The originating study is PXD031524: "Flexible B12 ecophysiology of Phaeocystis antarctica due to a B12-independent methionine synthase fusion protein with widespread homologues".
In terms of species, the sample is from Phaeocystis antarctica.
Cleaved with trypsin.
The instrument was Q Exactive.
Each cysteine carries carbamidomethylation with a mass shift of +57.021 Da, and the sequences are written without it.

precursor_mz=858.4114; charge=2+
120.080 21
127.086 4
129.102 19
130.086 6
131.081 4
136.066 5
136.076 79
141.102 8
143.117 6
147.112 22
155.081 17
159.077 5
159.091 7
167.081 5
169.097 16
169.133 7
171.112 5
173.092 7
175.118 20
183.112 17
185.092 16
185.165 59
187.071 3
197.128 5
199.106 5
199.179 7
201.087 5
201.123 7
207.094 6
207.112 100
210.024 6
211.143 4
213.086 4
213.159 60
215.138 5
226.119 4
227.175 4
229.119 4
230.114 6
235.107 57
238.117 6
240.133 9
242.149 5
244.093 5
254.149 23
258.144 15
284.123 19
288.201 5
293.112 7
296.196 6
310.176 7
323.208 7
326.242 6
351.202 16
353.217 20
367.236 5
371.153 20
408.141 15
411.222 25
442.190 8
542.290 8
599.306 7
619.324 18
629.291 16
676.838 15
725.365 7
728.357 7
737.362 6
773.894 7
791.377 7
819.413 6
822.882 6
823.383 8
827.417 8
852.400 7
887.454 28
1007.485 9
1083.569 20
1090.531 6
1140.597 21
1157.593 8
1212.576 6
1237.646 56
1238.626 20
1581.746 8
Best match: AYEDPGPVYDVVTYK 0.99
Modified residues: none
Precursor error: -0.4 ppm
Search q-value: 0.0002
Assigned peaks:
129.10,y1-18
130.09,y1-17
136.08,immonium Y
147.11,y1
207.11,a2
235.11,b2
254.15,int(GPV)
310.18,y2
351.20,int(PGPV)
408.14,int(YED)
411.22,y3
542.29,y9^2+
619.32,y11^2+
629.29,int(PGPVYD)
676.84,y12^2+
822.88,y14^2+
823.38,y14^2+ M+1
887.45,y7
1083.57,y9
1140.60,y10
1237.65,y11